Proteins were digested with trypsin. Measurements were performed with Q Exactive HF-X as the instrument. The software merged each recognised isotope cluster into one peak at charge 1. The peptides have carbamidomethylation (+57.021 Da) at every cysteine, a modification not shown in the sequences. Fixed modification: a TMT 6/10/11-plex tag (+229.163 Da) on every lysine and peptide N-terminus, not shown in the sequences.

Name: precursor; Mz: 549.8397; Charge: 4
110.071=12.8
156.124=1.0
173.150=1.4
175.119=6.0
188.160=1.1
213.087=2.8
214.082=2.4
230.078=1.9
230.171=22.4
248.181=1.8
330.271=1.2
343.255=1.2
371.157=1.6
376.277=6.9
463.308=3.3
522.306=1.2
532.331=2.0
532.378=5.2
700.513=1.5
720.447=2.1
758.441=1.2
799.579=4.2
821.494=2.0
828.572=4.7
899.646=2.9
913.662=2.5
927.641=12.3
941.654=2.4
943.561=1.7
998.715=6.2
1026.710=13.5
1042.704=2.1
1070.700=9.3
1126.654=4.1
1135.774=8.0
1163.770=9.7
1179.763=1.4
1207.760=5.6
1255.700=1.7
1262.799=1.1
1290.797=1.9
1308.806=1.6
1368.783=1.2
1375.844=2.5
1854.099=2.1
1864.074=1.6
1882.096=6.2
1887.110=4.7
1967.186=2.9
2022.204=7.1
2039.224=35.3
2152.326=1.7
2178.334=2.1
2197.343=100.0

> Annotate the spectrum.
{"imm(H)": 110.071, "y1": 175.119, "intact tag": 230.171, "b1": 343.255, "y2": 532.378, "b2": 700.513, "y4-NH3": 758.441, "b3": 828.572, "a4": 913.662, "b4": 941.654, "a5": 1042.704, "b5": 1070.700, "y7": 1126.654, "a6": 1179.763, "b6": 1207.760, "y8": 1255.700, "b7-H2O": 1290.797, "b7": 1308.806, "y9": 1368.783, "y11": 1854.099}

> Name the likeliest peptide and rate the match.
  LKQIEHTLNEKR | confident

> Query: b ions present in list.
b1, b2, b3, b4, b5, b6 and b7.

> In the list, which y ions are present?
y1, y2, y7, y8, y9 and y11.

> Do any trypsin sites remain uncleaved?
n = 2; after K2 and K11.

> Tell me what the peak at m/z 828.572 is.
That peak, m/z 828.572, is b3: the first 3 residues (LKQ), charge 1+.